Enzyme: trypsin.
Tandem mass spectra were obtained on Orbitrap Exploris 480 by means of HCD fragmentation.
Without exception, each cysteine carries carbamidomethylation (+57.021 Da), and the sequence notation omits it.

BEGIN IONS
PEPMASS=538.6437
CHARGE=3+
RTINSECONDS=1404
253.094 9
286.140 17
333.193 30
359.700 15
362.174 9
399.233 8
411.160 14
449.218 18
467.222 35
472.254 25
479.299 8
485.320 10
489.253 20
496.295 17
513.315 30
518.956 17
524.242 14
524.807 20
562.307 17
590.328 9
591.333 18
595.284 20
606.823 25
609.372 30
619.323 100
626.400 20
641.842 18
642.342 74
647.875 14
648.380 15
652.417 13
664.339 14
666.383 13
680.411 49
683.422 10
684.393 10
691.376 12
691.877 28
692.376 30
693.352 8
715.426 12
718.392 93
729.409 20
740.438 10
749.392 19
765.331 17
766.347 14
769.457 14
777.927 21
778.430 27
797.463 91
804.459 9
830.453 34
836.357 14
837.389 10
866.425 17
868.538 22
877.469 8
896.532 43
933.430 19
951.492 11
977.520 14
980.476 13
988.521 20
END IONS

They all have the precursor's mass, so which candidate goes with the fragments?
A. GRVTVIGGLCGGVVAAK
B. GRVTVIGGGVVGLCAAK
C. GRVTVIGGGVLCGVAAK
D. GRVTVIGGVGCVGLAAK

The answer is B, GRVTVIGGGVVGLCAAK.

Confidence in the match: 99%
Identified fragments: y4 at 449.218, y5 at 562.307, y6 at 619.323, y7 at 718.392, y7^2+ at 359.700, y11 at 988.521, b5 at 513.315, b6 at 626.400, b7 at 683.422, b8 at 740.438, b9 at 797.463, b9^2+ at 399.233, b10 at 896.532, b6-17 at 609.372, a5 at 485.320, a10 at 868.538
Probably co-isolated: SHADLAPYIDHTLLKPEAR, 4+, precursor 537.54. Ions: b4 at 411.160, y4 at 472.254, b5 at 524.242, b6 at 595.284